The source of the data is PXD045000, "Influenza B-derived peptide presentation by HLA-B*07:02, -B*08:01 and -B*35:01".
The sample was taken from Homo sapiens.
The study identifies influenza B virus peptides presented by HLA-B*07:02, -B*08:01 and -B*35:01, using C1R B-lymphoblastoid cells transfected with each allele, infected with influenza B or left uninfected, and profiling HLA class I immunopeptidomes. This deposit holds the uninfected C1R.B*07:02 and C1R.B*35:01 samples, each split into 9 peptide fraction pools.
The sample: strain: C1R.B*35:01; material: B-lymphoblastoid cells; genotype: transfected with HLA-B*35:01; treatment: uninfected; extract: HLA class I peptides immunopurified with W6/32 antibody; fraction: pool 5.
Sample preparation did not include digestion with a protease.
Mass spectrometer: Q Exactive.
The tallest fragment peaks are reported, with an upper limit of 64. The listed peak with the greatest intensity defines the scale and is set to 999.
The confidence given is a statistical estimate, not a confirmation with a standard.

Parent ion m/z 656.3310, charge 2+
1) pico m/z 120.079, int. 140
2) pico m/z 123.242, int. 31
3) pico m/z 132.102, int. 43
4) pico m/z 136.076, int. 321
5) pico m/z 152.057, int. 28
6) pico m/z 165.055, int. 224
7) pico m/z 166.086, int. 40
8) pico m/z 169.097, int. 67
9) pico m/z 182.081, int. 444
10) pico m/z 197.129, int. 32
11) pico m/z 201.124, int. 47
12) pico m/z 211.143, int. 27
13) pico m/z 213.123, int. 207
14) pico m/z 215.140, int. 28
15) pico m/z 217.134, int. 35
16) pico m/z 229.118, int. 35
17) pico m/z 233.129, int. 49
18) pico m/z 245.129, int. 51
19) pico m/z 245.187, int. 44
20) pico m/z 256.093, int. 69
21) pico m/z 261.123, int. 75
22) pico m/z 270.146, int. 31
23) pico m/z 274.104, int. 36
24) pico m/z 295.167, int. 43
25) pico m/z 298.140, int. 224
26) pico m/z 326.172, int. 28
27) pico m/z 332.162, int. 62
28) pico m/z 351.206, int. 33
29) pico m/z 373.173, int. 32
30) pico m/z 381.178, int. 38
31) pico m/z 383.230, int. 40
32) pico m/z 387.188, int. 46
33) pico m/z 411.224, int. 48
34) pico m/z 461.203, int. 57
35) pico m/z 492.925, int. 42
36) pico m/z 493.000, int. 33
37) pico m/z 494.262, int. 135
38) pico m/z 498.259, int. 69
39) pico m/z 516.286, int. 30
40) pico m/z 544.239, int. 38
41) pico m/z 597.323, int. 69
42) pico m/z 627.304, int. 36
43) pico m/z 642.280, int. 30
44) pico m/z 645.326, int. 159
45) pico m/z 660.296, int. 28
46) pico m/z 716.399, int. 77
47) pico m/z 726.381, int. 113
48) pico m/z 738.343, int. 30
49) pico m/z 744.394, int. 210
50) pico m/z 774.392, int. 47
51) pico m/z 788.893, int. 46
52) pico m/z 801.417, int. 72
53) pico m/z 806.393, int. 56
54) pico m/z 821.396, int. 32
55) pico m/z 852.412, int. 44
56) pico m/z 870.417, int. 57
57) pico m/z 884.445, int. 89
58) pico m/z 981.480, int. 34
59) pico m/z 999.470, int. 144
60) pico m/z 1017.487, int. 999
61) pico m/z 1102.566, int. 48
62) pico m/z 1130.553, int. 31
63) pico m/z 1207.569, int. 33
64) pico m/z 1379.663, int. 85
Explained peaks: 120.079 Imm-F | 136.076 Imm-Y | 182.081 y1 | 201.124 int. EV-CO | 211.143 int. PL | 217.134 a2 | 229.118 int. EV | 245.129 b2 | 256.093 int. GTD-H2O | 274.104 int. GTD | 295.167 y2 | 373.173 int. VGTD | 387.188 int. GTEV | 498.259 int. PLGTE | 516.286 b5 | 597.323 int. PLGTEV | 645.326 b6 | 716.399 a7 | 726.381 b7-H2O | 744.394 b7 | 801.417 b8 | 884.445 b9-H2O | 999.470 b10-H2O | 1017.487 b10
Top candidate: FPLGTEVGTDIY
Assignment confidence: 0.99
Lower-ranked matches: nothing close
Monoisotopic mass: 1310.6394 Da
Intensity explained: 59%
Bonds covered: 7 of 11
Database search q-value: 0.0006